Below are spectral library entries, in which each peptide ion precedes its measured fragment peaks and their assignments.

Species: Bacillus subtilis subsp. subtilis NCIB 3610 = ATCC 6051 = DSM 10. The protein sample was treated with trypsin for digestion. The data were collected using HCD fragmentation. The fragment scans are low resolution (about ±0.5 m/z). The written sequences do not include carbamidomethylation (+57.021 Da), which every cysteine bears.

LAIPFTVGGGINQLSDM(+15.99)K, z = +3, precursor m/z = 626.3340
201.03 17
213.16 33
217.10 42
226.08 24
228.07 20
230.15 23
240.11 26
242.09 18
243.15 28
244.11 32
245.16 36
249.11 23
251.14 20
252.17 17
253.15 17
257.28 17
272.17 29
284.18 22
285.19 22
286.15 19
294.27 37 y(2)
297.05 34
298.07 30
299.08 16
311.17 18
313.06 22
315.09 16
328.16 56
329.15 16
341.23 19
346.16 38
353.13 17
355.19 20
356.11 25
357.11 19
381.22 16
383.09 16
384.12 21
385.14 19
396.15 27
398.22 26
399.13 22
400.18 37
408.26 18
409.17 44 y(3)
412.18 24
413.20 19
414.13 31
417.20 16
418.19 18
426.17 46 y(7)++
427.24 29
432.13 21
440.25 16
444.05 17
445.17 17
453.34 31
458.44 20
468.16 18
482.27 19
483.26 20
484.20 20
485.12 19
495.12 23
496.18 100 y(4)
497.18 18 y(4) isotope
510.22 16
511.23 27 y(9)++
512.14 34
513.10 68
525.18 17
527.09 86
541.19 18
545.30 20
555.26 24
563.10 20
570.15 20
581.20 40
582.15 20
591.23 17 y(5)-H2O
598.20 51
608.17 47
609.16 88 y(5)
611.09 18
617.37 20
628.57 36
632.81 19
663.31 20
687.18 22
710.27 20
727.40 17
729.29 19
737.23 18 y(6)
781.31 17
790.40 39 y(15)++
800.49 20
834.40 18
851.37 43 y(7)
1071.46 17
1135.55 28 y(11)
Match probability: 0.99

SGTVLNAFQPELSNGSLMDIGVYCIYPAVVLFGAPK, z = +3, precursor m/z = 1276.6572
226.26 7
228.09 14
244.11 30 y(2)
245.08 8
246.07 18 b(3)
268.18 13
274.12 12
299.25 11
315.19 11 y(3)
324.06 20
325.07 8
327.19 16
333.00 7
339.29 9
340.11 9
345.18 10 b(4)
346.11 7
360.09 8
367.20 14
372.20 29 y(4)
373.18 9 y(4) isotope
430.13 10
431.09 8
437.08 23
438.11 11
439.22 7
440.30 11
442.31 7
445.70 7
458.21 21 b(5)
459.26 7 b(5) isotope
461.21 7
480.34 12
500.08 8
519.19 19 y(5)
520.26 11
530.23 7
537.27 8
541.21 7
554.12 7 b(6)-H2O
555.18 19 b(6)-NH3
556.22 9 b(6)-NH3 isotope
572.36 17
575.22 7
593.29 8
599.31 9
601.21 8
608.19 13
618.37 9
625.11 13
626.21 28 b(7)-NH3
627.27 11 b(7)-NH3 isotope
632.27 17 y(6)
633.44 13
642.34 7
643.26 28 b(7)
644.26 14 b(7) isotope
667.17 8
668.15 7
684.16 9
685.25 11
699.28 7
706.48 7
731.31 19 y(7)
732.33 9 y(7) isotope
755.21 28
756.32 20
757.31 9
772.27 15
773.36 17 b(8)-NH3
774.31 7 b(8)-NH3 isotope
780.39 13
790.31 23 b(8)
791.35 10 b(8) isotope
793.03 8
807.22 8
830.39 8 y(8)
847.77 7
883.26 14
884.26 10
900.37 19 b(9)-H2O
901.31 31 y(9) or b(9)-NH3
902.47 20
918.43 65 b(9)
919.46 32 b(9) isotope
920.32 8
998.53 100 y(10)
999.52 73 y(10) isotope
1000.52 20
1027.47 9
1044.41 31
1045.45 28
1046.69 10
1067.17 8
1157.42 13
1158.58 11
1161.64 79 y(11)
1162.65 79
1163.65 19
1164.51 8
Match probability: 0.99

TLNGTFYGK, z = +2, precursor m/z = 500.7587
201.18 9
204.07 21 y(2)
211.14 14
213.17 13
214.14 13
215.17 37 b(2)
225.15 10
226.20 14
227.15 12
228.23 15
242.10 8
243.09 9
246.18 13
255.12 19
256.10 9
258.07 10
261.21 11
288.21 16
296.12 9
305.07 21
306.15 8
313.24 13
315.18 24
327.32 27
342.21 9
344.39 9
351.39 25
354.08 8
355.40 15
359.45 14
361.09 8
366.11 8
367.20 43 y(3)
368.69 41
370.11 12
372.05 10
374.27 8
375.35 13
377.00 10
381.24 9
384.20 18
385.21 10
386.15 11 b(4)
387.15 11
388.13 14
397.21 16
398.37 12
402.10 22
403.16 9
411.11 12
413.26 15
419.11 13
420.13 18
421.13 10
426.18 15
427.16 16
432.82 12
433.96 9
436.24 16
441.26 24
442.38 12
448.24 10
449.45 8
450.23 13
455.29 16
457.28 19
462.31 13
469.22 9 b(5)-H2O
473.12 9
483.04 21
484.17 9
486.18 10
491.62 19
492.30 25
514.26 17 y(4)
521.12 11
522.84 42
559.18 9
586.23 13
615.21 8 y(5)
627.74 16
628.78 10
629.61 10
635.19 16
636.16 12
652.31 9
653.33 13
654.32 9
672.22 28 y(6)
686.24 15
688.35 11
701.19 23
717.28 18
733.33 9
734.30 13
759.24 21
769.17 20
786.26 100 y(7)
787.37 37 y(7) isotope
788.38 8
Match probability: 0.99

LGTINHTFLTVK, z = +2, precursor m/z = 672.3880
213.18 65
214.18 21
215.20 25
226.19 22
227.14 20
228.17 29 y(2)-H2O
233.11 16
243.12 16
244.13 21 a(3)
246.16 58 y(2)
252.14 17
254.12 49 b(3)-H2O
260.14 30
261.11 15
272.17 54 b(3)
285.21 15
311.09 15
326.15 16
329.13 14 y(3)-H2O
339.13 31
340.19 14
341.18 15
342.21 24
347.21 45 y(3)
353.16 16
357.29 21 a(4)
367.19 15 b(4)-H2O
368.17 15
384.07 20
413.19 41
423.27 16 y(7)++
460.21 21 y(4)
471.23 16
471.96 16
480.25 25 y(8)++
481.16 19
484.20 15
485.49 37
499.15 14 b(5)
500.13 14
502.31 14
526.18 15
537.05 35 y(9)++
540.38 14
541.20 15
542.88 16
549.76 18
566.05 24
578.24 15
587.62 32 y(10)++
607.18 54 y(5)
608.18 15 y(5) isotope
613.20 21
615.89 46 y(11)++
622.84 19
629.19 23
630.31 22
636.34 20 b(6)
654.27 38
655.18 24
662.19 34
663.66 100 precursor-H2O++
696.17 16
708.31 45 y(6)
709.28 15 y(6) isotope
714.27 22
715.28 15
737.26 16 b(7)
776.50 20
841.36 26
842.32 44
843.37 17
845.38 45 y(7)
846.42 14 y(7) isotope
856.46 21
866.33 16 b(8)-H2O
871.37 21
872.39 18
884.39 29 b(8)
923.34 14
959.46 61 y(8)
960.55 19 y(8) isotope
970.62 37
985.45 19
997.44 22 b(9)
1018.44 26
1056.48 15
1060.49 15
1072.51 15 y(9)
1080.53 41 b(10)-H2O
1081.86 25
1083.49 28
1084.52 84
1085.54 24
1098.51 21 b(10)
1114.57 16
1129.49 15
1131.63 29
1169.58 36
1197.80 33 b(11)
Match probability: 0.99